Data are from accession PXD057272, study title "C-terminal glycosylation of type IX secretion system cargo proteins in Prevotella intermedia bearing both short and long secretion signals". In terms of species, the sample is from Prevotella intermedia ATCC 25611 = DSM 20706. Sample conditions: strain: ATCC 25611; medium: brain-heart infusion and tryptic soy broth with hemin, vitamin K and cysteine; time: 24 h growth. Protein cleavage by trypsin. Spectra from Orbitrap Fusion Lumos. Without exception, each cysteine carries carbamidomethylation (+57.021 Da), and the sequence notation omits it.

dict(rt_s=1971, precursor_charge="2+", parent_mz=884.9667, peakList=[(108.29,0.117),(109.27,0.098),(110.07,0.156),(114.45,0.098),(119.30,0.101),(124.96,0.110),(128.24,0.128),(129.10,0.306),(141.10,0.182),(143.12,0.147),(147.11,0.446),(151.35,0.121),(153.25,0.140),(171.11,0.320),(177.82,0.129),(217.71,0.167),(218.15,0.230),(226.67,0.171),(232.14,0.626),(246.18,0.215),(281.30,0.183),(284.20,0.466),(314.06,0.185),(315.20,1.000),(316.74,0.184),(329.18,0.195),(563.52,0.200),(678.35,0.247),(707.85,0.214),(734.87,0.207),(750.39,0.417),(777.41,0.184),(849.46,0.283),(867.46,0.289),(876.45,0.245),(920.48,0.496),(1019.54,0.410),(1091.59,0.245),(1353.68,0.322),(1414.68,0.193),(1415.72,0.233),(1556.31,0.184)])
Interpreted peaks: 147.11: y1 +K | 218.15: y2 +A | 315.20: y3 +P | 678.35: y6 +VM[Dioxidation]T | 777.41: y7 +V | 1414.68: y13 | 707.85: y13(2+) | 171.11: b2 +GL | 284.20: b3 +L | 1091.59: b11 | 1353.68: b13 +VM[Dioxidation] | 129.10: y1-H2O | 734.87: y14-NH3(2+) | 143.12: a2 | 876.45: parent-NH3(2+) | 110.07: immonium H
Call: GLLATGNHVEVVM[Dioxidation]TPAK, 0.90
Modified residues: dioxidation on M13 | Calculated mass: 1767.9189 Da | Intensity explained: 47% | Cleavages seen: 9 of 16 | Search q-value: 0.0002 | Measured neutral mass: 1767.919 Da